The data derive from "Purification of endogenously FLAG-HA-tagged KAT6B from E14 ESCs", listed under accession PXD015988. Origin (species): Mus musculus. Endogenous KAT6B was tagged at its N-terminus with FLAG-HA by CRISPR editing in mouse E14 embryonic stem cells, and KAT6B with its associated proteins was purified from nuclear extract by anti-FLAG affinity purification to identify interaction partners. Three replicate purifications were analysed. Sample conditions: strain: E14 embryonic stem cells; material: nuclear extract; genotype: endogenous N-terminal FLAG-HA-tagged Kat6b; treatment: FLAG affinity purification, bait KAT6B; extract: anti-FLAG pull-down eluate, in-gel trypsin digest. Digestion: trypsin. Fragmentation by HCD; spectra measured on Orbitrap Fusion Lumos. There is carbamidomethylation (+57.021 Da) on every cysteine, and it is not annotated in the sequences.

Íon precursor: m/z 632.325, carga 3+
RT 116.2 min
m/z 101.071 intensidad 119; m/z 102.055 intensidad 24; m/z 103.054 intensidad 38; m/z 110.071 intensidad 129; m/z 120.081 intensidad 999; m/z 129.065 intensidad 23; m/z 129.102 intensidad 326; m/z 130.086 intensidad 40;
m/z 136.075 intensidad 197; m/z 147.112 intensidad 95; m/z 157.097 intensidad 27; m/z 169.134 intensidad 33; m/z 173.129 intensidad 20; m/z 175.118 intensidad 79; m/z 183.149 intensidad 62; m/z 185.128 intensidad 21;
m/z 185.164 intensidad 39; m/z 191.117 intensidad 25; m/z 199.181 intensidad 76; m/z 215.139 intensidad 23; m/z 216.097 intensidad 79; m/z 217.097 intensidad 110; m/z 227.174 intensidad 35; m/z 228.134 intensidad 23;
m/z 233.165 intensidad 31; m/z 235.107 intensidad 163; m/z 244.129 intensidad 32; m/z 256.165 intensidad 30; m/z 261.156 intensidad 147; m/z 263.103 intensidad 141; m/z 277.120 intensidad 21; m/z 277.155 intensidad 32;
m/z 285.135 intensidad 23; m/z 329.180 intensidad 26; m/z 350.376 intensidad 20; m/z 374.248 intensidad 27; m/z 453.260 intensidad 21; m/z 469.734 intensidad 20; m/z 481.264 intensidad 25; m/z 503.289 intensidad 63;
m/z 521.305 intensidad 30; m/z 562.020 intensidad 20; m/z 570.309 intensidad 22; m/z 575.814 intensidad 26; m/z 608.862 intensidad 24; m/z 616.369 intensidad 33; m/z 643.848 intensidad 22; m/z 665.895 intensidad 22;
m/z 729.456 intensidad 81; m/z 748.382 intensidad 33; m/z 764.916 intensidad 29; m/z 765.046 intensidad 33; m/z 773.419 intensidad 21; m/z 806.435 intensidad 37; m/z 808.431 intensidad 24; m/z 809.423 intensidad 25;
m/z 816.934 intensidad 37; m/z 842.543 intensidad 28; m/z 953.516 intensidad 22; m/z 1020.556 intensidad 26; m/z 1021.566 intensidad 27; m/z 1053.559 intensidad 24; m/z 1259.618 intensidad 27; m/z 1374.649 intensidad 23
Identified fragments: 147.112: y1 +K, 261.156: y2 +N, 521.305: y4 +FL, 806.435: y7 +GVE, 1020.556: y9 +TI, 773.419: y13++, 816.934: y14++ +S, 263.103: b2 +FD, 1374.649: b12, 129.102: y1-H2O, 130.086: y1-NH3, 244.129: y2-NH3, 570.309: y10-H2O++, 643.848: y11-H2O++, 764.916: y13-NH3++, 808.431: y14-NH3++, 235.107: a2, 157.097: internal GV, 215.139: internal TI, 216.097: internal SQ, 228.134: internal LN, 285.135: internal FH, 329.180: internal SQL, 101.071: immonium Q, 102.055: immonium E, 110.071: immonium H, 120.081: immonium F, 1021.566: y9 isotope
Proposed sequence: FDSQLFHTIGVEFLNK
Confidence: fairly high
Elemental formula: C89H131N21O25 | Calculated monoisotopic mass: 1893.9625 Da | Matched intensity: 65% | Neutral mass: 1893.953 Da | Order not fixed by the main ion series: F1-D2, Q4-H7, T8-I9, G10-E12, F13-L14
Looks chimeric with: AAIYLLISQLR, charge 2, m/z 630.89; its peaks: 175.118: y1, 256.165: b3, 503.289: y4, 616.369: y5, 729.456: y6, 842.543: y7